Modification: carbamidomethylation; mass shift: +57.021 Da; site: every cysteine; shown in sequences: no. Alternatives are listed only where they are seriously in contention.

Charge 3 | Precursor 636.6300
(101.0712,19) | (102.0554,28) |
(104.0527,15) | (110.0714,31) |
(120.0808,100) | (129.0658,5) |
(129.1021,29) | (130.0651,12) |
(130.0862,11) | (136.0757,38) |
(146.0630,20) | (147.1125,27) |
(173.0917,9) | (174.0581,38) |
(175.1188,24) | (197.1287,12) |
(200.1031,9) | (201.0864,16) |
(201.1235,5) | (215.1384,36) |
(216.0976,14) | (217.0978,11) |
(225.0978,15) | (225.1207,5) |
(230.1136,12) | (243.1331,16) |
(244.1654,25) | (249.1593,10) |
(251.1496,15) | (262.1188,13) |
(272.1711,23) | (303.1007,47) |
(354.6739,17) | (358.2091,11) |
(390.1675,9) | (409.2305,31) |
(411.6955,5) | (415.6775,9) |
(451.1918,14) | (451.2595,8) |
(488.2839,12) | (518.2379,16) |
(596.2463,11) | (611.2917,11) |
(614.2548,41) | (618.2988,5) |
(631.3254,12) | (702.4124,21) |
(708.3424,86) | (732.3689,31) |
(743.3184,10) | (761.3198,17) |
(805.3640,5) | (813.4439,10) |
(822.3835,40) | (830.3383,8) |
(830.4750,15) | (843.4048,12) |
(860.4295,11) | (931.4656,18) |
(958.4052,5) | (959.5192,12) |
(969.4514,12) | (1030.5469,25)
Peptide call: HSPEYFSQAQTLCNPK at M+1
Match confidence: very likely, 90%
Mods: only the fixed ones
Chemical formula: C83H123N23O27S
Calculated mass: 1905.8679 Da
Cleavages seen: 12 of 15
Protein: Anthrax toxin receptor-like (ANTXRL, A6NF34)
Taxon: Homo sapiens
Neutral mass: 1906.868 Da (M+1 peak)
Residues whose order the peaks leave open: H1-S2, P3-E4, S7-Q8
Fragment matches: [(101.0712, "imm. Q"), (102.0554, "imm. E"), (110.0714, "imm. H"), (120.0808, "imm. F"), (129.1021, "y1-18"), (130.0862, "y1-17"), (136.0757, "imm. Y"), (147.1125, "y1"), (217.0978, "b4-18^2"), (225.0978, "b2"), (244.1654, "y2"), (358.2091, "y3"), (390.1675, "internal PEY"), (415.6775, "b7-18^2"), (451.1918, "b4"), (518.2379, "y4"), (596.2463, "b5-18"), (614.2548, "b5"), (631.3254, "y5"), (732.3689, "y6"), (743.3184, "b6-18"), (761.3198, "b6"), (830.3383, "b7-18"), (843.4048, "y7-17"), (860.4295, "y7"), (931.4656, "y8"), (958.4052, "b8-18")]

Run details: Source organism: Homo sapiens. Conditions of this sample: material: ejaculated spermatozoa. Protease: trypsin. The spectra were recorded with HCD fragmentation.